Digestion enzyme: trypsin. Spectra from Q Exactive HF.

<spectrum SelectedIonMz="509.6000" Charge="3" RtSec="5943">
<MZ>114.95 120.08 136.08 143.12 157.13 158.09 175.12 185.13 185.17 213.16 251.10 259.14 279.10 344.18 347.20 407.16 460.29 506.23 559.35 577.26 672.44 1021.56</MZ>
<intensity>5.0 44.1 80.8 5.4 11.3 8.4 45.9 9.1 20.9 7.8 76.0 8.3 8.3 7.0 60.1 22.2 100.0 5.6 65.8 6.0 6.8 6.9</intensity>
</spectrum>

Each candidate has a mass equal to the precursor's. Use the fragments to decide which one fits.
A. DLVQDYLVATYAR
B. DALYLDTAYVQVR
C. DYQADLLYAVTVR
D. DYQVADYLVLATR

It is D, DYQVADYLVLATR.

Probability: 0.99
Peak identities: 136.08 Imm-Y, 157.13 int. LA-CO, 158.09 y1-NH3, 175.12 y1, 185.13 int. LA, 185.17 int. LV-CO, 213.16 int. LV, 251.10 a2, 259.14 y2-NH3, 279.10 b2, 347.20 y3, 407.16 b3, 460.29 y4, 506.23 b4, 559.35 y5, 577.26 b5, 672.44 y6, 1021.56 y9